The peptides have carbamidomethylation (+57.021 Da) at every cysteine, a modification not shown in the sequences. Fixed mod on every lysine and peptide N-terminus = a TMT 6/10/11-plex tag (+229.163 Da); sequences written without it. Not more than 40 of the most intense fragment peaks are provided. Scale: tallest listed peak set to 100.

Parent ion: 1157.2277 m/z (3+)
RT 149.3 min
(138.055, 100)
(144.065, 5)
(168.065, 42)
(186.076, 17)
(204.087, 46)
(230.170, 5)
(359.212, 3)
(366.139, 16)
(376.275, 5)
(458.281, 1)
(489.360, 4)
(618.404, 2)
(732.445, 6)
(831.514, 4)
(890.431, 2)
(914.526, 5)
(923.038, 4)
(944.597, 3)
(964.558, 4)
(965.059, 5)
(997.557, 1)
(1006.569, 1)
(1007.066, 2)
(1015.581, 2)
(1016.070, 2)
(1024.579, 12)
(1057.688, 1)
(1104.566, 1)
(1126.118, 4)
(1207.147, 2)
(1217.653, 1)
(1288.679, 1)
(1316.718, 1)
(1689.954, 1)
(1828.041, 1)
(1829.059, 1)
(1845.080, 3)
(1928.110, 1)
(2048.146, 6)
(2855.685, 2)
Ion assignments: ox HexNAc fragment (138.055), ox HexNAc (204.087), ox HexNAc-2H2O (168.065), ox HexNAc-H2O (186.076), ox HexHexNAc (366.139), Y1(2+) (1024.579), Y1 (2048.146), y4 (732.445), y1 (376.275), ox HexNAc fragment (144.065), tag ion (230.170), y2 (489.360), Y2(2+) (1126.118), Y0(2+) (923.038), y5 (831.514), b1 (359.212), y6 (944.597), Y0 (1845.080), Y3(2+) (1207.147), y3 (618.404), b2 (458.281), y7 (1057.688)
Top hit: EVN[Glycan:HexNAc4Hex5]DTLLVNELK isolated at M+2, probable
Modified residues: an N-glycan of composition HexNAc4Hex5 on N3 | Backbone bonds with an ion: 9 of 11 | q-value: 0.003 | Precursor neutral mass: 3468.661 Da (M+2 peak) | Order not fixed by the main ion series: N3-T5

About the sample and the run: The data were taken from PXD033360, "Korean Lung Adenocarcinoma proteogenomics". The sample under study is from Homo sapiens. Experimental condition: material: lung tissue; clinical group: never-smoker lung adenocarcinoma without EGFR or ALK alteration; extract: tryptic peptides, high-pH reversed-phase fraction, global proteome; fraction: 4. Cleavage enzyme: trypsin. Instrument: Q Exactive (fragmentation by HCD).